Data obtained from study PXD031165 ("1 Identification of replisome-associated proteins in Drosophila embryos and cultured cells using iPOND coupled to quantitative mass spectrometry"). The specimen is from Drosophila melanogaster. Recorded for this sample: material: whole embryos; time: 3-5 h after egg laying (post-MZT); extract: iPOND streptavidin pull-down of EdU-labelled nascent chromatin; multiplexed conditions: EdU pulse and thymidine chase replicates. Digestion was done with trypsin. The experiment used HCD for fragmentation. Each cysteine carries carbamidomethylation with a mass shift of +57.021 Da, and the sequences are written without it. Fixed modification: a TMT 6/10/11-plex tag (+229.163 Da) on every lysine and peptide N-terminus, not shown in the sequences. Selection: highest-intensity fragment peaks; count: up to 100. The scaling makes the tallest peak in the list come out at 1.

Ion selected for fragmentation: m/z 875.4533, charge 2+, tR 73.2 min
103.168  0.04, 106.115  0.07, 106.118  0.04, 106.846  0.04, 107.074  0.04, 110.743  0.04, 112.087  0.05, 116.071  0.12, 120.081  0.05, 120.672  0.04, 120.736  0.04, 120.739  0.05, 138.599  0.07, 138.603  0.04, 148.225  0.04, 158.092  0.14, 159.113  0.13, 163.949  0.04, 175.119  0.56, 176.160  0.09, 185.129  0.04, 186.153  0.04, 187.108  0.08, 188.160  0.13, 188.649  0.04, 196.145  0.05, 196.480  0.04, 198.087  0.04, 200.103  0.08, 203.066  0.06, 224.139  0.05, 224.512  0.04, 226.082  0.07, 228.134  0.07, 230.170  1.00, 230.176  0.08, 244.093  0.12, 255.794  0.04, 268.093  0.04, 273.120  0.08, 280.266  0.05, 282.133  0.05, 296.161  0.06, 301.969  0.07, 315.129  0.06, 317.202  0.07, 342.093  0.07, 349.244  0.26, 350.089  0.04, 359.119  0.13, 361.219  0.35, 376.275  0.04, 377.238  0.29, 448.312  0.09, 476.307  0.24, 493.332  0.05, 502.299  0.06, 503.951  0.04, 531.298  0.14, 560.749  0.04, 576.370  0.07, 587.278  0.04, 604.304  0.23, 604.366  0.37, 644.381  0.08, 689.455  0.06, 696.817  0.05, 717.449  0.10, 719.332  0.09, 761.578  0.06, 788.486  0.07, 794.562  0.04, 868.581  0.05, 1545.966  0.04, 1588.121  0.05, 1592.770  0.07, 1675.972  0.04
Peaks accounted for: 175.119 y1; 361.219 y3; 604.304 y5; 719.332 y6; 377.238 b1; 476.307 b2; 604.366 b3; 717.449 b4; 788.486 b5; 158.092 y1-17; 587.278 y5-17; 349.244 a1; 448.312 a2; 576.370 a3; 689.455 a4; 315.129 int AQD; 359.119 int QDD; 112.087 immonium R-17; 120.081 immonium F; 230.170 whole tag
Likeliest peptide: FVQLAQDDQDSVR
Confidence: 99%
Calculated monoisotopic mass: 1748.8896 Da
Mass error: +1.4 ppm
Share of listed intensity explained: 56%
Protein: Serine/threonine-protein phosphatase PP2A 65 kDa regulatory subunit (Pp2A-29B, P36179)
Protein positions: 211-223
Measured neutral mass: 1748.892 Da
Residues whose order the peaks leave open: Q6-D7, Q9-D10, S11-V12